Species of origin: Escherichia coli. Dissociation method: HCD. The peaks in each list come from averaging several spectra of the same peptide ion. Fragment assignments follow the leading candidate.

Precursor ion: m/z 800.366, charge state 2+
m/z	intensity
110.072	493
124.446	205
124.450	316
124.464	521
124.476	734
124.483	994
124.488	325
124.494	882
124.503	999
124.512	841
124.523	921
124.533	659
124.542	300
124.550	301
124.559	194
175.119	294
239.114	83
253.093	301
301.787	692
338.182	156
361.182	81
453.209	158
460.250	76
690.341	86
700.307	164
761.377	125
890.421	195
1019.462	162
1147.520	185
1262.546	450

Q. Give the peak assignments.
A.
mz,ion
175.119,y1 +R
361.182,y3 +AD
460.250,y4 +V
690.341,y6 +TE
761.377,y7 +A
890.421,y8 +E
1019.462,y9 +E
1147.520,y10 +Q
1262.546,y11 +D
700.307,y12++ +H
338.182,b3 +VTH
453.209,b4 +D
110.072,imm. H

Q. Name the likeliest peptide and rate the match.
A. VTHDQEEATEVADR
Assignment confidence: 99%

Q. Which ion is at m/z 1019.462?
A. That's y9 at m/z 1019.462, in other words the last 9 residues (EEATEVADR), charge 1+.